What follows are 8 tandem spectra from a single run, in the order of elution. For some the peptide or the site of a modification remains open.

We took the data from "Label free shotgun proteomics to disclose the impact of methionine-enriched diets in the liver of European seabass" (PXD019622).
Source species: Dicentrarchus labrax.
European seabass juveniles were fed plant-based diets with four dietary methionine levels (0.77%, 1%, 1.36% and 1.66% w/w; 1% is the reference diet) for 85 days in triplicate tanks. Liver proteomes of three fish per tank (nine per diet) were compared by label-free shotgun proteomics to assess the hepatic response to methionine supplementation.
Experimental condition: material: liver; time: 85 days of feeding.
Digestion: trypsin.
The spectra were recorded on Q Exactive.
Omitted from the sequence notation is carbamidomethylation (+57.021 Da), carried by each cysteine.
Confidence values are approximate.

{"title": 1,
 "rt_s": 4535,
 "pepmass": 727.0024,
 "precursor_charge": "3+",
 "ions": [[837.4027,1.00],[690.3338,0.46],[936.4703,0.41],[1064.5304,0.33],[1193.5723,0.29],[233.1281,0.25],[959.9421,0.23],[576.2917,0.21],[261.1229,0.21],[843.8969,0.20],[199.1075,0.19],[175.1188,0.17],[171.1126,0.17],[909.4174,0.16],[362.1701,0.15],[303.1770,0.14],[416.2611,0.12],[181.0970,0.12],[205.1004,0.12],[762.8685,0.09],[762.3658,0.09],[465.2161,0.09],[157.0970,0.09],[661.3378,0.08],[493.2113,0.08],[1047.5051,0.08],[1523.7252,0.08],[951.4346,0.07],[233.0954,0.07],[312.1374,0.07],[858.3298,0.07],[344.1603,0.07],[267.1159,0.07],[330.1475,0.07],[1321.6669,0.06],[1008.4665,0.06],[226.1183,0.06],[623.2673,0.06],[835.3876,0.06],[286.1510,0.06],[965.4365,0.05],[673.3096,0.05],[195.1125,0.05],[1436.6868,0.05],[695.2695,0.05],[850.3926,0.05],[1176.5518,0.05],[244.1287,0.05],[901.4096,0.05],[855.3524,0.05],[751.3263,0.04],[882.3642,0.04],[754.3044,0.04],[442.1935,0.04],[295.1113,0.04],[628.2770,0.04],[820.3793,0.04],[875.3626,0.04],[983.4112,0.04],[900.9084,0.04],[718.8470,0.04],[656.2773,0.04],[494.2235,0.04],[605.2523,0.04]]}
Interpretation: no reliable match

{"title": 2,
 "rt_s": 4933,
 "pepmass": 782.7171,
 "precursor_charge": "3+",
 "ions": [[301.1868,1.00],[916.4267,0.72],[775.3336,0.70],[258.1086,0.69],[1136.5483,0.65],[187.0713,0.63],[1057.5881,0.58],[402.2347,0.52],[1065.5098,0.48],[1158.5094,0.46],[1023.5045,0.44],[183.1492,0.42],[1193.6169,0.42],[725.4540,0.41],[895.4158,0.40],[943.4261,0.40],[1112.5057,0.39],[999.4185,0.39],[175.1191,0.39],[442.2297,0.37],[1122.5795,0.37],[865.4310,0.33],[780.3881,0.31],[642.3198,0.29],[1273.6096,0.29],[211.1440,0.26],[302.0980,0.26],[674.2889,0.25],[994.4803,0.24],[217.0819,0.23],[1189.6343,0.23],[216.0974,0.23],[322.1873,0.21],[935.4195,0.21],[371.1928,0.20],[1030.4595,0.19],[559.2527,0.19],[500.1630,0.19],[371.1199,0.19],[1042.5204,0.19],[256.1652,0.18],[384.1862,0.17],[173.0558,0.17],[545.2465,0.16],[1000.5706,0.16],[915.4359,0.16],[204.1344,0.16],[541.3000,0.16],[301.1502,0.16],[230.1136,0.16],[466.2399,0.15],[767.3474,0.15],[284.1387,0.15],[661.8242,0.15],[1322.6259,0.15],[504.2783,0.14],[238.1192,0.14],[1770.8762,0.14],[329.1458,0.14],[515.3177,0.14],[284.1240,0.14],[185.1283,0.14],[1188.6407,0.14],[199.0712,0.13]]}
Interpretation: none found

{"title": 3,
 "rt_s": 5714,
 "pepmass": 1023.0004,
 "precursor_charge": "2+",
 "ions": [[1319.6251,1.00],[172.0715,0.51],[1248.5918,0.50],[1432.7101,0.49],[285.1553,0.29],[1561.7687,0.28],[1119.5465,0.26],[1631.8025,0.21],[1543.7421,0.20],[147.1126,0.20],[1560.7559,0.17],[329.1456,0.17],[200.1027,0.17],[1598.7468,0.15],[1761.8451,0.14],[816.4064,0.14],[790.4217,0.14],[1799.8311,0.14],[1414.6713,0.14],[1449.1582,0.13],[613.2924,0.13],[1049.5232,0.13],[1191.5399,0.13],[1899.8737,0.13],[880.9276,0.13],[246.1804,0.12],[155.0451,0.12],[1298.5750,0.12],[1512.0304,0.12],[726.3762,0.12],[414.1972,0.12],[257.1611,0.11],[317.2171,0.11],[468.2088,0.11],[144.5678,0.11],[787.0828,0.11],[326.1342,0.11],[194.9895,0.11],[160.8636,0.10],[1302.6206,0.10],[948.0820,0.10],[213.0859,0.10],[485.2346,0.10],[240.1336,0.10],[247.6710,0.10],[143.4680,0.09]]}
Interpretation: unidentified

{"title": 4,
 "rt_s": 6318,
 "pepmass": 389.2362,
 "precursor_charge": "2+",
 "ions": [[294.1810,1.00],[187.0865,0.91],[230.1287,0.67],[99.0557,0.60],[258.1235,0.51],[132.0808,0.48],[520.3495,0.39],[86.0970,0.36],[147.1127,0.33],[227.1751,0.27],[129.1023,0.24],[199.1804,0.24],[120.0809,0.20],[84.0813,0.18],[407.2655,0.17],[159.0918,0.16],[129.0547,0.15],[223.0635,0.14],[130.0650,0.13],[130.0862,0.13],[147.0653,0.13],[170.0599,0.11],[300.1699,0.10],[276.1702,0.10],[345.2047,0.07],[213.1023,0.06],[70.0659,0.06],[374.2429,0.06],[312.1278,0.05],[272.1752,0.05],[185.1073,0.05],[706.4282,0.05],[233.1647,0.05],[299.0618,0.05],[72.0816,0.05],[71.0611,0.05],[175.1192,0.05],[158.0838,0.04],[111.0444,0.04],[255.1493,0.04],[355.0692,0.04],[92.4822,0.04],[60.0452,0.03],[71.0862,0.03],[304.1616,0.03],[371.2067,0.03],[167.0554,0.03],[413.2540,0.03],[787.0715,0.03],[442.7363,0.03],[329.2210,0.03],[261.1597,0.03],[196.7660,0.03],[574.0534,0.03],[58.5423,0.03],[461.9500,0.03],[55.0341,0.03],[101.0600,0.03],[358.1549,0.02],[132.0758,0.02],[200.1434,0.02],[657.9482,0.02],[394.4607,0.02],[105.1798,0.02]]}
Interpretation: not identified

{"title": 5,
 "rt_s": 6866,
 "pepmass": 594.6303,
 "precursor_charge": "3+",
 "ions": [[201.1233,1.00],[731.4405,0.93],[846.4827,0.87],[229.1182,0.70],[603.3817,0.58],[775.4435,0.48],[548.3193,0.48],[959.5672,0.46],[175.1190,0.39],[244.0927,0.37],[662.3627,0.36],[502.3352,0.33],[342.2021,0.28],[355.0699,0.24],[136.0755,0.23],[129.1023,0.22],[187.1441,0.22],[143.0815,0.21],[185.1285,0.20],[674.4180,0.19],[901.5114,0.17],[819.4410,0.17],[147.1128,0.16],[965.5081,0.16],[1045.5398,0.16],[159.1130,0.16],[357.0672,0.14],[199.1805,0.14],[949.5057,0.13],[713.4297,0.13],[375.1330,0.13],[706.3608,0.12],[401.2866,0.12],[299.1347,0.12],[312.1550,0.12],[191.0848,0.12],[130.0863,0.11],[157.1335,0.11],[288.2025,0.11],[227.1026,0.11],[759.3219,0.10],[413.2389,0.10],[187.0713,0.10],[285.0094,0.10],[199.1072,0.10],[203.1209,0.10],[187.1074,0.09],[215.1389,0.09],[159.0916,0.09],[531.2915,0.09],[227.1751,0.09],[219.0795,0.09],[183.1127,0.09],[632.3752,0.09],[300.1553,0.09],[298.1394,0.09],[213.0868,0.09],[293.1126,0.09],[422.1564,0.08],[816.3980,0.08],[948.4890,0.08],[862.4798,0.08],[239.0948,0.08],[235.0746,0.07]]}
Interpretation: no confident match

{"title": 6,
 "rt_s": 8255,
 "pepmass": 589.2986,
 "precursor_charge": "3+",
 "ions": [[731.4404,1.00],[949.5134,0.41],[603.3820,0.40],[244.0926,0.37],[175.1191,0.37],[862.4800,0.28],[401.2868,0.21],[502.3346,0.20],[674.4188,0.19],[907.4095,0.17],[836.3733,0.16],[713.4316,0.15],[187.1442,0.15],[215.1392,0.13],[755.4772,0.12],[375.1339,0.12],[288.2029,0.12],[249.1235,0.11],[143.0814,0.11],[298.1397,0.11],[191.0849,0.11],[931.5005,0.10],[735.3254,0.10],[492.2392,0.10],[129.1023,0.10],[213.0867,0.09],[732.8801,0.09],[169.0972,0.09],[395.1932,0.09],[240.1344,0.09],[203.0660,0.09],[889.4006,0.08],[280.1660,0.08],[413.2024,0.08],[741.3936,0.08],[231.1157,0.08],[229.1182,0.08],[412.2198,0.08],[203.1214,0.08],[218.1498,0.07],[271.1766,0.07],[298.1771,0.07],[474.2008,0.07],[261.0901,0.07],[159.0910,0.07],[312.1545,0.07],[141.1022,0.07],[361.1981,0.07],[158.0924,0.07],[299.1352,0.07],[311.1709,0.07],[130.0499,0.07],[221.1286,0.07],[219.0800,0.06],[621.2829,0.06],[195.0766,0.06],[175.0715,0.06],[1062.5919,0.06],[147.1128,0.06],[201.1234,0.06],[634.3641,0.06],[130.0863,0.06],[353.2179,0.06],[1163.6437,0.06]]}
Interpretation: unidentified

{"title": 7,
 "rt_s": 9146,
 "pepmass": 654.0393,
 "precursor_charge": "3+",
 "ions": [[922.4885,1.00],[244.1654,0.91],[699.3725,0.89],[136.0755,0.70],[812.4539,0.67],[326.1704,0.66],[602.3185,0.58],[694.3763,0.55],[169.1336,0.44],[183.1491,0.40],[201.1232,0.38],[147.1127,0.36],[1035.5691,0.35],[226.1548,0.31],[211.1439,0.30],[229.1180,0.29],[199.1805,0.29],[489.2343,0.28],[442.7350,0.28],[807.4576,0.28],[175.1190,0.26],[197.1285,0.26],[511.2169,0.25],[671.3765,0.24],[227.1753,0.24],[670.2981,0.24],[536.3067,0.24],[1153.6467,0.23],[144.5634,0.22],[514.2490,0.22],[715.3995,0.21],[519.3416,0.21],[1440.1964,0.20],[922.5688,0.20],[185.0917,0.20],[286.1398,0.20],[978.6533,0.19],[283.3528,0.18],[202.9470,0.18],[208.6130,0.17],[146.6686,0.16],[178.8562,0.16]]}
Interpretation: none found

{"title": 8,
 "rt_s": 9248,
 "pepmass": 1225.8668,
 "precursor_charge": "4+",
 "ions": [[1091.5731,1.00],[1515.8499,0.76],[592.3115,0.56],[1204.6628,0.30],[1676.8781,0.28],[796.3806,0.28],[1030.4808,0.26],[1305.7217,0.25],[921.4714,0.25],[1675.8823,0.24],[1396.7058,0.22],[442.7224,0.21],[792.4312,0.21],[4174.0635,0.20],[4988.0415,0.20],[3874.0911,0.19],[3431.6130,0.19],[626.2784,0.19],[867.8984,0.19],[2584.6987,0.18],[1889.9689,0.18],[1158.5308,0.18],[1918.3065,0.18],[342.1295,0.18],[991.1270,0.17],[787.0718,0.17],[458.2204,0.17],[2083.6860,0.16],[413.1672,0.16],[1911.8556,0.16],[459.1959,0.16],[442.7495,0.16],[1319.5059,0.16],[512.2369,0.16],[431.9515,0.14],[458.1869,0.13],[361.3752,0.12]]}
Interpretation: no confident match